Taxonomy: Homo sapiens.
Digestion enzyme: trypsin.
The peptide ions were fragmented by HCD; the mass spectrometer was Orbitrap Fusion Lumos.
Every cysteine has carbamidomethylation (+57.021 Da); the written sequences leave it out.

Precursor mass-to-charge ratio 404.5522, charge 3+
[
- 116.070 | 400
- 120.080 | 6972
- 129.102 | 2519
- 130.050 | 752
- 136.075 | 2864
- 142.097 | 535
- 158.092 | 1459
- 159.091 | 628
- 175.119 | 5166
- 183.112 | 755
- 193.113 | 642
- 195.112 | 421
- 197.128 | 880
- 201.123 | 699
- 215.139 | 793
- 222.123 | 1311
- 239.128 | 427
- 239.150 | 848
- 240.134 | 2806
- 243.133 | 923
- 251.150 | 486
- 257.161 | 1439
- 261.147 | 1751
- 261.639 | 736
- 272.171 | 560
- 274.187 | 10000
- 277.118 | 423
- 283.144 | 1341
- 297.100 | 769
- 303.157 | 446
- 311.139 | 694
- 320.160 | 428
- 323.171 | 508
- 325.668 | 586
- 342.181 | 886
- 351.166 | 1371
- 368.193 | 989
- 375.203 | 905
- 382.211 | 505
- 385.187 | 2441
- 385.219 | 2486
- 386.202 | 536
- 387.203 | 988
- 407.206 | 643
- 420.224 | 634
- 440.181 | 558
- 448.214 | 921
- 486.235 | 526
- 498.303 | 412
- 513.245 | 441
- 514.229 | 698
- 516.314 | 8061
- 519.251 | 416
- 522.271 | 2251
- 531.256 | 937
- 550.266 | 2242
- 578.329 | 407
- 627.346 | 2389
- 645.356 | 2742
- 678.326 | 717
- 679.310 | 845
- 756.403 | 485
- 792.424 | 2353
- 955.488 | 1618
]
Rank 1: QKYFELEVR
Chance of being right: 99%
Modified residues: none | Molecular formula: C56H86N14O16 | Precursor error: +0.1 ppm | Matched intensity: 66% | Backbone bonds with an ion: 6 of 8 | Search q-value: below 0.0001 | Taxon: Homo sapiens | Neutral mass: 1210.635 Da | Stretches of unproven order: Q1-K2, L6-E7
Explained peaks: b2-H2O 2+ at 120.080, imm. Y at 136.075, y1-NH3 at 158.092, y1 at 175.119, y3-H2O 2+ at 193.113, int. EL-CO at 215.139, b2-H2O at 239.150, b2-NH3 at 240.134, int. EL at 243.133, b2 at 257.161, y2 at 274.187, int. FE at 277.118, int. YF-CO at 283.144, int. YF at 311.139, y3-H2O at 385.219, y3-NH3 at 386.202, b3 at 420.224, int. YFE at 440.181, y4-H2O at 498.303, y4 at 516.314, b4-NH3 at 550.266, y5-H2O at 627.346, y5 at 645.356, b5-H2O at 678.326, b5-NH3 at 679.310, y6 at 792.424, y7 at 955.488